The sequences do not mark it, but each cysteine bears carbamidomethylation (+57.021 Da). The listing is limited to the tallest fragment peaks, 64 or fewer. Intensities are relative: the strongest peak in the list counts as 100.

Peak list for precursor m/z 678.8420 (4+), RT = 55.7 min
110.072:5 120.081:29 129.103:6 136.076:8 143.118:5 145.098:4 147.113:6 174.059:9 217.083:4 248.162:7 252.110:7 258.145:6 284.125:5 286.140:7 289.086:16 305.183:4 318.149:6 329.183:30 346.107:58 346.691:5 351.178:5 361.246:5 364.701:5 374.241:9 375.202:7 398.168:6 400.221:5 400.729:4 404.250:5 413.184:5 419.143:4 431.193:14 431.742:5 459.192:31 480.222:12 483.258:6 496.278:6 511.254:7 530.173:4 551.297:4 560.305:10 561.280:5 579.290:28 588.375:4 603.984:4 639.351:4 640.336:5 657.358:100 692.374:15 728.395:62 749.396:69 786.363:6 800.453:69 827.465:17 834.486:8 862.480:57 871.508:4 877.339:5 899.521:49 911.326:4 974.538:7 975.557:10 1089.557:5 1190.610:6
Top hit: HNVEVLGILSDDTETDFVAPGENLK, 99%
Formula: C118H186N30O43; Calculated monoisotopic mass: 2711.3290 Da; Intensity explained: 61%; Protein match: Eukaryotic peptide chain release factor GTP-binding subunit ERF3B (GSPT2, Q8IYD1); Position in protein: 468-492; Organism: Homo sapiens; Residues whose order the peaks leave open: H1-N2, S10-E14, G21-E22, N23-L24
Ion assignments:
110.072 5 imm(H)
120.081 29 imm(F)
129.103 6 y1-H2O
136.076 8 ?
143.118 5 ?
145.098 4 ?
147.113 6 y1
174.059 9 ?
217.083 4 int DT
248.162 7 ?
252.110 7 b2
258.145 6 ?
284.125 5 int PGE
286.140 7 ?
289.086 16 ?
305.183 4 ?
318.149 6 ?
329.183 30 y6 2+
346.107 58 ?
346.691 5 b6 2+
351.178 5 b3
361.246 5 ?
364.701 5 y7 2+
374.241 9 y3
375.202 7 b7 2+
398.168 6 int PGEN
400.221 5 ?
400.729 4 ?
404.250 5 ?
413.184 5 ?
419.143 4 int SDDT
431.193 14 ?
431.742 5 b8 2+
459.192 31 ?
480.222 12 b4
483.258 6 ?
496.278 6 ?
511.254 7 int PGENL
530.173 4 ?
551.297 4 a5
560.305 10 y5
561.280 5 b5-H2O
579.290 28 b5
588.375 4 ?
603.984 4 ?
639.351 4 y6-H2O
640.336 5 y6-NH3
657.358 100 y6
692.374 15 b6
728.395 62 y7
749.396 69 b7
786.363 6 ?
800.453 69 ?
827.465 17 y8
834.486 8 a8
862.480 57 b8
871.508 4 ?
877.339 5 ?
899.521 49 ?
911.326 4 ?
974.538 7 y9
975.557 10 b9
1089.557 5 y10
1190.610 6 y11

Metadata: This one is from Homo sapiens. Digestion was done with trypsin. The fragmentation method was HCD.